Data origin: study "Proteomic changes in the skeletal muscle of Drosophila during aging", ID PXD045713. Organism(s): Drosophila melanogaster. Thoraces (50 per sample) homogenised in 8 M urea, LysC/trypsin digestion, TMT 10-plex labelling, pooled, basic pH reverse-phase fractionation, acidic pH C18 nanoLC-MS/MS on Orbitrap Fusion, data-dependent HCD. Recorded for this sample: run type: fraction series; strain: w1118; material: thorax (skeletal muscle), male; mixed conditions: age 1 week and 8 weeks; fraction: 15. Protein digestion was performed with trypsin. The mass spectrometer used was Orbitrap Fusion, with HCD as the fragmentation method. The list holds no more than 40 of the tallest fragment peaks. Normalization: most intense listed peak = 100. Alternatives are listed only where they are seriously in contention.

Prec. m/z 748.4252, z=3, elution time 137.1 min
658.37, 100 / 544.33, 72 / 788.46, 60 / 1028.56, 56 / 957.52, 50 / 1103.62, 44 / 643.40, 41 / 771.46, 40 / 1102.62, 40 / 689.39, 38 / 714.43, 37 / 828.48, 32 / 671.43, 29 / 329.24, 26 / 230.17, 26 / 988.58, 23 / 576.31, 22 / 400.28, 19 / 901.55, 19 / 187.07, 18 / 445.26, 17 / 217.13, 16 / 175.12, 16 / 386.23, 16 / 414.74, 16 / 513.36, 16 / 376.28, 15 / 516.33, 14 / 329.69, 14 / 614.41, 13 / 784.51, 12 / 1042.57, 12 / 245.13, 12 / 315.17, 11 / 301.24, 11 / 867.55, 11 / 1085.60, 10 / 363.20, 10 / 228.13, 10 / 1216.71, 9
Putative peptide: (tmt)-VTNNLGEAINSIVLNVTSR (high)
Chemical formula: C93[13C]4H168N27[15N]O32
Precursor error: +2.4 ppm
Share of listed intensity explained: 71%
Backbone bonds with an ion: 15 of 18
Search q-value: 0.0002
Taxon: Drosophila melanogaster
Measured neutral mass: 2242.254 Da
Ions assigned:
b4 658.37
b3 544.33
y7 788.46
b8 1028.56
b7 957.52
y10 isotope 1103.62
b5 771.46
y10 1102.62
y6 689.39
b6 828.48
b1 329.24
whole tag 230.17
y9 988.58
y5 576.31
y8 901.55
int(GE) 187.07
y1 175.12
a3 516.33
int(INS) 315.17
a1 301.24
y10-NH3 1085.60
y3 363.20
int(NL) 228.13